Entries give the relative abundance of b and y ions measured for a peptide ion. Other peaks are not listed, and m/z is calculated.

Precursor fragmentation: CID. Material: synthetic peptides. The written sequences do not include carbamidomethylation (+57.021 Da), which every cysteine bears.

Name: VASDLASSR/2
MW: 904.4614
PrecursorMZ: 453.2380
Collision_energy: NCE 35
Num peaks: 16
171.113 269 b2
175.119 38 y1
258.145 58 b3
262.151 115 y2
349.183 307 y3
368.185 58 y7^2
373.172 115 b4
403.704 38 y8^2
420.220 538 y4
486.256 230 b5
533.304 173 y5
557.293 135 b6
644.325 19 b7
648.331 115 y6
735.363 999 y7
806.400 96 y8

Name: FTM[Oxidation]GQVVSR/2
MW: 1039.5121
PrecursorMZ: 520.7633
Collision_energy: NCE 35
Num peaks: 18
175.119 61 y1
230.648 15 y4^2
249.123 242 b2
262.151 394 y2
361.219 484 y3
396.159 121 b3
396.705 681 y7^2
447.229 575 y8^2
453.180 61 b4
460.288 424 y4
581.239 106 b5
588.346 136 y5
645.368 999 y6
680.307 136 b6
779.376 136 b7
792.403 923 y7
866.408 30 b8
893.451 30 y8

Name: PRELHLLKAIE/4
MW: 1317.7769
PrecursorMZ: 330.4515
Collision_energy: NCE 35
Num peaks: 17
148.060 238 y1
211.787 48 b5^3
287.184 999 y5^2
317.177 452 b5^2
343.726 71 y6^2
353.554 71 b9^3
373.719 262 b6^2
391.249 666 b10^3
407.915 95 y10^3
430.261 119 b7^2
460.277 166 y4
494.309 71 b8^2
496.288 48 b4
529.827 95 b9^2
533.319 48 y9^2
573.361 95 y5
633.347 24 b5

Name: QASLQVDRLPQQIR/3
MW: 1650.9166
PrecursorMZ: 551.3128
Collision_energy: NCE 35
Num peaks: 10
321.190 235 y5^2
455.783 176 y7^2
513.296 588 y8^2
562.830 999 y9^2
618.838 59 b11^2
626.860 353 y10^2
627.346 353 b6
641.373 353 y5
683.402 59 y11^2
726.918 529 y12^2

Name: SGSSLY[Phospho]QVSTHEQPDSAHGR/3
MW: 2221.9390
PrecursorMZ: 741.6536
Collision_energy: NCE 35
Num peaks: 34
232.140 40 y2
264.138 20 y5^2
369.199 50 y3
370.178 130 y7^2
432.209 30 b5
434.207 20 y8^2
440.236 40 y4
498.728 30 y9^2
527.268 470 y5
567.258 80 y10^2
614.256 20 b11^2
617.782 110 y11^2
642.295 100 y6
661.298 569 y12^2
675.239 100 b6
678.777 140 b12^2
710.832 180 y13^2
774.861 210 y14^2
791.333 20 b14^2
803.297 20 b7
848.846 80 b15^2
867.407 70 y8
892.362 20 b16^2
896.376 999 y15^2
902.366 80 b8
927.881 20 b17^2
952.918 360 y16^2
989.398 30 b9
996.449 430 y9
1024.921 20 b19^2
1039.950 30 y18^2
1090.445 20 b10
1356.547 30 b12
1484.605 30 b13

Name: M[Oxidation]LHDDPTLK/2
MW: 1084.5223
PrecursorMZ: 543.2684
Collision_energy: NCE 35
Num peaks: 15
260.197 30 y2
261.127 20 b2
398.186 60 b3
413.209 300 y7^2
413.674 100 b7^2
458.297 999 y4
469.751 20 y8^2
513.213 60 b4
573.324 50 y5
628.240 899 b5
688.351 110 y6
825.410 160 y7
826.340 80 b7
938.494 10 y8
939.424 60 b8

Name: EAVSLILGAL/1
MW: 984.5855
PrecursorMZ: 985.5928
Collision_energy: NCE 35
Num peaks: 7
486.329 30 y5
500.271 40 b5
599.413 30 y6
613.356 180 b6
726.440 180 b7
783.461 190 b8
854.498 999 b9

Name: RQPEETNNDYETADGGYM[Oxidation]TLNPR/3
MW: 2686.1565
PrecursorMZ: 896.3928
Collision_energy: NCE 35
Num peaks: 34
272.172 70 y2
386.215 150 y3
499.299 20 y4
600.346 50 y5
640.305 10 b5
656.304 20 y12^2
688.789 30 b11^2
739.313 40 b12^2
741.353 10 b6
747.382 70 y6
774.832 80 b13^2
802.357 10 y14^2
832.345 140 b14^2
855.396 10 b7
859.870 20 y15^2
860.856 60 b15^2
910.445 40 y7
967.467 30 y8
969.438 10 b8
970.898 70 b17^2
1024.488 80 y9
1044.416 80 b18^2
1084.465 10 b9
1094.940 50 b19^2
1139.515 80 y10
1151.482 440 b20^2
1153.479 10 y20^2
1202.006 10 y21^2
1208.503 999 b21^2
1210.552 50 y11
1247.529 20 b10
1311.600 20 y12
1376.571 20 b11
1548.656 10 b13